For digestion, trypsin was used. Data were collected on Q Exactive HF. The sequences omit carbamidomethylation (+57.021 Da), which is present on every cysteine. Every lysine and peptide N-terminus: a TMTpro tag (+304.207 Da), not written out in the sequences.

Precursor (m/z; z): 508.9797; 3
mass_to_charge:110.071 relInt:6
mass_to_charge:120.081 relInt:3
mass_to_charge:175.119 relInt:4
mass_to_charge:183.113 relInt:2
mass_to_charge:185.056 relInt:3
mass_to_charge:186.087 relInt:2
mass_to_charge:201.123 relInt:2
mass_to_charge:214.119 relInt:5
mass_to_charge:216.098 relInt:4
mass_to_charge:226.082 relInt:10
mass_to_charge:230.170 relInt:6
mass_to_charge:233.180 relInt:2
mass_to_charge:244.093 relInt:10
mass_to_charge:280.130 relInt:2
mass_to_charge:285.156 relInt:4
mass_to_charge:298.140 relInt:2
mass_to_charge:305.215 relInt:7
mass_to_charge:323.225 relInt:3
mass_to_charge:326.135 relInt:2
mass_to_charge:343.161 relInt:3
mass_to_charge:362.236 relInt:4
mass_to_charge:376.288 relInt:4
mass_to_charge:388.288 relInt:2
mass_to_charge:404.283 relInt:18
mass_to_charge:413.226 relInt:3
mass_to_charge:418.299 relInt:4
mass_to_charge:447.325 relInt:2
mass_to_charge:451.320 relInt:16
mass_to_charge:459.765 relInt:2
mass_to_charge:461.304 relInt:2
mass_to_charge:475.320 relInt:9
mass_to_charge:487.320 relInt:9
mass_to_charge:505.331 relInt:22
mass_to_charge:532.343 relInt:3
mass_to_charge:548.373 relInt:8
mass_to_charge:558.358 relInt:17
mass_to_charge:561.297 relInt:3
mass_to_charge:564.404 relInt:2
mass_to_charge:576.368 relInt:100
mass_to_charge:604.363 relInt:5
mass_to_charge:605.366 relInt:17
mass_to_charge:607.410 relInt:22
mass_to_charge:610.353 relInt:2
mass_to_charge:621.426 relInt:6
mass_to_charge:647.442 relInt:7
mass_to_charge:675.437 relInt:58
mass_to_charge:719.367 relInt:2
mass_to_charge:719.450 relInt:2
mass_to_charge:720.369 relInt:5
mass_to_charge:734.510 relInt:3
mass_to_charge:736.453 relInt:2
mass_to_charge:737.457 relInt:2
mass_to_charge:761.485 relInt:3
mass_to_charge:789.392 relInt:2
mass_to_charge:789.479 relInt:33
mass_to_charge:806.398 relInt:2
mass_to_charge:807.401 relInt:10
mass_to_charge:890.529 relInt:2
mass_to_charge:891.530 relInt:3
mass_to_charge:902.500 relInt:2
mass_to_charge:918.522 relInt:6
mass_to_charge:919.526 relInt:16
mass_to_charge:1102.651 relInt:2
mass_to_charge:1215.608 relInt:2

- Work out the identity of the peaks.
  y1 +K (451.320) | y3 +VG (607.410) | y4 +E (736.453) | b1 +V (404.283) | b2 +T (505.331) | b3 +A (576.368) | b4 +V (675.437) | b5 +N (789.479) | b6 +E (918.522) | b2-H2O (487.320) | b3-H2O (558.358) | a1 (376.288) | a3 (548.373) | a4 (647.442) | a5 (761.485) | a6 (890.529) | internal VN (214.119) | internal NE-CO (216.098) | internal NE-H2O (226.082) | internal NE (244.093) | internal AVN (285.156) | internal VNE (343.161) | intact tag (305.215)

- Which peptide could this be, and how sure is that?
  VTAVNEVGK (confidence 0.99)

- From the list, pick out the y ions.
  y1, y3 and y4.